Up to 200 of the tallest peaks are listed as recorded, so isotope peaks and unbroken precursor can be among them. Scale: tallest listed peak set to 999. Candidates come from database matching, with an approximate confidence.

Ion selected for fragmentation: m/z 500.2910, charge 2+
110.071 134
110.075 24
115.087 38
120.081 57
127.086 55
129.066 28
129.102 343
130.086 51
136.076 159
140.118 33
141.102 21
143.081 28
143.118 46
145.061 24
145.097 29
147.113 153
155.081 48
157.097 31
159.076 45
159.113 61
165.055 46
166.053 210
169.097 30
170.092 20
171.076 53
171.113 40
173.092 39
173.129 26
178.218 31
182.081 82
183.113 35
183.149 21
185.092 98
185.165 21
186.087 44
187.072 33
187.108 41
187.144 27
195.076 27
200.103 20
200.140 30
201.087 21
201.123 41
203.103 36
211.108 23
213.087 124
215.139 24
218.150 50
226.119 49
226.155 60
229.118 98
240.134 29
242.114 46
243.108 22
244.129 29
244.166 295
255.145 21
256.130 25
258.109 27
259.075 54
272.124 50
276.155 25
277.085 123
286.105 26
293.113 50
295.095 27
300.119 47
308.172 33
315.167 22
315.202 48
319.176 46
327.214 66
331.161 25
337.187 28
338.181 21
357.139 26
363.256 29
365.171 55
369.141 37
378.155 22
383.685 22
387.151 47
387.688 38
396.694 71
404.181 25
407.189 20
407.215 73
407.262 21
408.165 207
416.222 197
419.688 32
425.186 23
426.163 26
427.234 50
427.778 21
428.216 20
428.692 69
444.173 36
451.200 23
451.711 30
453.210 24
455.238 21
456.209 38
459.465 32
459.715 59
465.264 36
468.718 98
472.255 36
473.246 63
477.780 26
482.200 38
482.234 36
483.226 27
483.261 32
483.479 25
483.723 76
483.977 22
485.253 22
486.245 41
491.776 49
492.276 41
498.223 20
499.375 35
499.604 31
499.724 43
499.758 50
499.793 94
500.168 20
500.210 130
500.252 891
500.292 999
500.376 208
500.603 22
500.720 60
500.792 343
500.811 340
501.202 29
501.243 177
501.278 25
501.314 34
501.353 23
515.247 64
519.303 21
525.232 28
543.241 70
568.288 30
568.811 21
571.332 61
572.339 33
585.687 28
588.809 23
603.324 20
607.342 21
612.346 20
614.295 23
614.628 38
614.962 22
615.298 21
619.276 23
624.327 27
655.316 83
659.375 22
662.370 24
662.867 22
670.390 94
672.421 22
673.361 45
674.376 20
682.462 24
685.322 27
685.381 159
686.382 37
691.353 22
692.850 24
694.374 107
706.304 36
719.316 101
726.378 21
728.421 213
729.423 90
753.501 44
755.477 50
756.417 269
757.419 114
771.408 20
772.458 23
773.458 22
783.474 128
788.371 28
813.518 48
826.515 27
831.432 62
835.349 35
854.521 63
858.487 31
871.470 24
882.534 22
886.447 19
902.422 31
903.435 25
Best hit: RAVPFNAPK
Confidence: 0.99
Molecular formula: C46H74N14O11
Precursor mass error: +1.3 ppm
Matched intensity: 26%
Bond coverage: 5 of 8
Protein match: Coiled-coil domain-containing protein 124 (CCDC124, Q96CT7)
Protein positions: 215-223
Precursor neutral mass: 998.567 Da
What each peak is:
| m/z | ion |
|---|---|
| 120.081 | F immonium |
| 129.102 | y(1)-H2O |
| 130.086 | y(1)-NH3 |
| 147.113 | y(1) |
| 226.155 | y(2)-H2O |
| 244.166 | y(2) |
| 315.202 | y(3) |
| 327.214 | b(3) |
| 337.187 | y(6) 2+ |
| 427.234 | b(8) 2+ |
| 491.776 | precursor-NH3 2+ |
| 492.276 | precursor-NH3 2+ isotope |
| 500.292 | precursor 2+ |
| 571.332 | b(5) |
| 572.339 | b(5) isotope |
| 673.361 | y(6) |
| 685.381 | b(6) |
| 686.382 | b(6) isotope |
| 728.421 | a(7) |
| 729.423 | a(7) isotope |
| 756.417 | b(7) |
| 757.419 | b(7) isotope |
Looks chimeric with: SPDSGVYEM(+15.99) [z=2] - y(1) 166.053, b(2) 185.092, y(2) 295.095, b(3) 300.119, b(4) 387.151, b(5) 444.173, b(6) 543.241, b(7) 706.304, b(8) 835.349

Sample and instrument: In terms of species, the sample is from Homo sapiens. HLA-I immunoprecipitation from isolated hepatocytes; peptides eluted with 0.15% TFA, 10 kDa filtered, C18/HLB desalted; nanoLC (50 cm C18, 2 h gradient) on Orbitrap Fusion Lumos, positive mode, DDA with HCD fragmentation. The sample: extract: HLA-I bound peptides (immunoprecipitation). Enzyme field: none; sample not digested. MS instrument: Orbitrap Fusion Lumos | fragmentation: HCD.